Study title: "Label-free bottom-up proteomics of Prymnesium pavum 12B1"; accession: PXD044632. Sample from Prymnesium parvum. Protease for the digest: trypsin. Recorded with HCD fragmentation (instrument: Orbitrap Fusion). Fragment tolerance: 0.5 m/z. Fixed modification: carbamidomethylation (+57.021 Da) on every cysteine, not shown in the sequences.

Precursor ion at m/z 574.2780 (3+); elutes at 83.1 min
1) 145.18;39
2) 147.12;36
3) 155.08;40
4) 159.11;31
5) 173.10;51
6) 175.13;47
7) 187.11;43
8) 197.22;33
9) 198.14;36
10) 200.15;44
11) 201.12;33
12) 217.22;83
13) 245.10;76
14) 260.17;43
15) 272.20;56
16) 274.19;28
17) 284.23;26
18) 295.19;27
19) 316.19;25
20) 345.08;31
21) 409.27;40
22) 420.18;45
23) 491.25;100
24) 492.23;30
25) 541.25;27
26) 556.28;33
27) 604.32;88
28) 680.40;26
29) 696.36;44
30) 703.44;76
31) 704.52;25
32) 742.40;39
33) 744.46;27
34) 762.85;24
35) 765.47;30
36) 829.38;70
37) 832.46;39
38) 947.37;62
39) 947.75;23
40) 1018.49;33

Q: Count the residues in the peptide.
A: Residue count: 15.

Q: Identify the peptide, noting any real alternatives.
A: VPFFACGLSSVM(ox)HPR (99%)

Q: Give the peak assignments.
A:
ion	m/z
y1	175.13
b2	197.22
y2	272.20
a3	316.19
y3	409.27
b4	491.25
b4 13C	492.23
y14^3	541.25
y4	556.28
y12-H2O^2	680.40
y6	742.40
y13^2	762.85
y7	829.38

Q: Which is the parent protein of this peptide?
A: coproporphyrinogen oxidase (AB1Y20_003871, A0AB34J8I0), residues 162 to 176.